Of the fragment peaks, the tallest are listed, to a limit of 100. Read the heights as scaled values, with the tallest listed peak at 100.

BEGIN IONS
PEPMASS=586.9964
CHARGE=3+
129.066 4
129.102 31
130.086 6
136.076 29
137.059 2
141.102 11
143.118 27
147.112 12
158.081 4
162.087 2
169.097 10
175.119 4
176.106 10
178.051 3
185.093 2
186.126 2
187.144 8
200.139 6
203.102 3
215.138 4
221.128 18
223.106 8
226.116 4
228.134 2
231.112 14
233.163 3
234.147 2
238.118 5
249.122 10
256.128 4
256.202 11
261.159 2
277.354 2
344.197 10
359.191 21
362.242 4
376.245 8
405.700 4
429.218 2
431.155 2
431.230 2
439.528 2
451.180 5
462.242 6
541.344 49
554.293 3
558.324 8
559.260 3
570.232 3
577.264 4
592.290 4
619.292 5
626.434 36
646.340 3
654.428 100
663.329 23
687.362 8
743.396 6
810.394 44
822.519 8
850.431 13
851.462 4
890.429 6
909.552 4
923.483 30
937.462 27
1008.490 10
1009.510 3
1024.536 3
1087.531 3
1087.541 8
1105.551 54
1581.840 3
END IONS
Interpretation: RITIGLPASYEAKPDK
Estimated probability: 99%
PTMs: none
Molecular formula: C79H131N21O24
Theoretical neutral mass: 1757.9676 Da
Precursor error: -0.1 ppm
Species: Flavobacterium johnsoniae
Residues the ladder does not order: R1-T3, I4-G5, A12-K13, P14-D15
Assigned peaks:
b6+: 654.428
y10+: 1105.551
b5+: 541.344
a6+: 626.434
y1-H2O+: 129.102
imm Y: 136.076
y8+: 937.462
y3+: 359.191
y7+: 850.431
y1+: 147.112
internal PA-CO: 141.102
internal PA: 169.097
y9+: 1008.490
y10-H2O+: 1087.541
y6+: 687.362
internal IT-CO: 187.144
b8+: 822.519
y5+: 558.324
b7++: 376.245
internal AK: 200.139
y1-NH3+: 130.086
internal ASYE: 451.180
internal PAS-H2O: 238.118
b9+: 909.552
internal PAS: 256.128
internal IT: 215.138
b3++: 186.126

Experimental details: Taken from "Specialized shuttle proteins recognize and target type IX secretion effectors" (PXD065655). Sampled organism(s): Flavobacterium johnsoniae. Recorded for this sample: strain: CJ1827 (streptomycin-resistant derivative of ATCC 17061); material: cell lysate; medium: Casitone Yeast Extract (CYE); extract: anti-GFP co-immunoprecipitation after DSSO cross-linking. Enzymatic digestion was performed using trypsin. MS used: Q Exactive Plus. Peaks come from MaxQuant's processed lists, in which most multiply charged fragments are given as 1+.